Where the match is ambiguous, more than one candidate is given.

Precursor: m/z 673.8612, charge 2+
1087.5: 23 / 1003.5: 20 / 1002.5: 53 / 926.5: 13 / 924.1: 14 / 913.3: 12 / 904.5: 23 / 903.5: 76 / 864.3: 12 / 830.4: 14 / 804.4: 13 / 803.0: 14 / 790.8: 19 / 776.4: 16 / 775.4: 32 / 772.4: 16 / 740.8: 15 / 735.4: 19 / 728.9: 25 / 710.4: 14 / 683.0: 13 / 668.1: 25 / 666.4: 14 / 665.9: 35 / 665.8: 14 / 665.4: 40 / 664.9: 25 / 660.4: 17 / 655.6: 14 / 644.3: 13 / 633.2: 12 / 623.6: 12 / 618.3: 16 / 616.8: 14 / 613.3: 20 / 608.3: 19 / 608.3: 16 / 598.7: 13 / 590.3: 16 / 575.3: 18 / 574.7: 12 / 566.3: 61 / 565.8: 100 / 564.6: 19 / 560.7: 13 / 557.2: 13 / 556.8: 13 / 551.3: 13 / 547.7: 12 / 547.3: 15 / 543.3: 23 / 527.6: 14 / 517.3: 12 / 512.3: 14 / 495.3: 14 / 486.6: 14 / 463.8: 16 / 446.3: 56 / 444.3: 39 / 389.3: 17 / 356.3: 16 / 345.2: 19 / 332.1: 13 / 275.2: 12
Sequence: SEKVQSLEGEKL - high
Molecular formula: C57H99N15O22 | Theoretical neutral mass: 1345.7089 Da | Intensity explained: 39% | Bonds covered: 8 of 11 | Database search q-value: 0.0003 | Species: Homo sapiens
Annotation: [(389.3, "y3"), (446.3, "y4"), (575.3, "y5"), (775.4, "y7"), (903.5, "y8"), (1002.5, "y9"), (565.8, "y10^2"), (345.2, "b3"), (444.3, "b4"), (772.4, "b7"), (1087.5, "b10"), (664.9, "parent-18^2"), (776.4, "y7 isotope"), (904.5, "y8 isotope"), (1003.5, "y9 isotope")]

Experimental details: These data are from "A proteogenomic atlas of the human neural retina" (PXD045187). Sampled organism(s): Homo sapiens. Proteogenomic atlas of the healthy human neural retina, combining long-read RNA sequencing, whole-genome sequencing and shotgun proteomics to find novel transcript and protein isoforms. Neural retina from three donors without visual impairment was digested with several proteases to maximise coverage and searched against a custom database of predicted novel open reading frames. Conditions of this sample: material: neural retina; clinical group: healthy (no visual impairment). Proteolysis: chymotrypsin. The instrument in this experiment was timsTOF Pro 2. Fragments were measured at unit resolution, so match them within 0.5 m/z.